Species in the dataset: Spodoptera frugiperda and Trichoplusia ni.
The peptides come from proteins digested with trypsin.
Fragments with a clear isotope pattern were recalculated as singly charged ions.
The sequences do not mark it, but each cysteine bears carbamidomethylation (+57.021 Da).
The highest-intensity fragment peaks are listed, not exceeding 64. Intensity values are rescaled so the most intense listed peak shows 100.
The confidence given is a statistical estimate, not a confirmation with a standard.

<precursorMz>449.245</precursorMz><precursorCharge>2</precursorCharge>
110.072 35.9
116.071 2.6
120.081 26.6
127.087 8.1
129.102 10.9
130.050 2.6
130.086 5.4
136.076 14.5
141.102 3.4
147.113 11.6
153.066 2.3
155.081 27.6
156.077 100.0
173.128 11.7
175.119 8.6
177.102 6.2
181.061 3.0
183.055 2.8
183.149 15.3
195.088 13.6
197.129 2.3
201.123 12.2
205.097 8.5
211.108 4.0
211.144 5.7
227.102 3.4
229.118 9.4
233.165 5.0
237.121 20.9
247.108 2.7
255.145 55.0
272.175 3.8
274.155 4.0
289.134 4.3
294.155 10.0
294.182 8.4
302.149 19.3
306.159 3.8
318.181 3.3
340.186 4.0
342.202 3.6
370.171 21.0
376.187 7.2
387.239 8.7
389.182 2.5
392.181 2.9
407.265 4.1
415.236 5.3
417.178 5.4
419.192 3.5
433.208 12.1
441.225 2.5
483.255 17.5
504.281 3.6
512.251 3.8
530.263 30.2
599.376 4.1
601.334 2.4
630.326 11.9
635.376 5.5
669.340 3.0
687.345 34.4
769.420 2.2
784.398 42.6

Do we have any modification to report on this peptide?
No modification to report.

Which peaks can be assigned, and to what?
ion	m/z
y(1)	156.077
y(2)	255.145
y(7)	784.398
immonium H	110.072
y(6)	687.345
int PGFID	530.263
int PG	155.081
immonium F	120.081
y(3)	370.171
int PGF	302.149
y(4)	483.255
a(2)	183.149
int ID-CO	201.123
int GFID	433.208
y(5)	630.326
int ID	229.118
a(4)	387.239
int GF	205.097
int PG-CO	127.087
int FID	376.187
int GF-CO	177.102
b(2)	211.144
b(4)	415.236
int GFI	318.181
y(6)-H2O	669.340

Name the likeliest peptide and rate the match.
#1 LPGFIDVH (0.99)

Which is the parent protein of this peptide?
Beta-galactosidase (SFRICE_014378, A0A2H1WN59, Spodoptera frugiperda), residues 2174 to 2181; the same sequence is also encoded elsewhere (other genes: 2).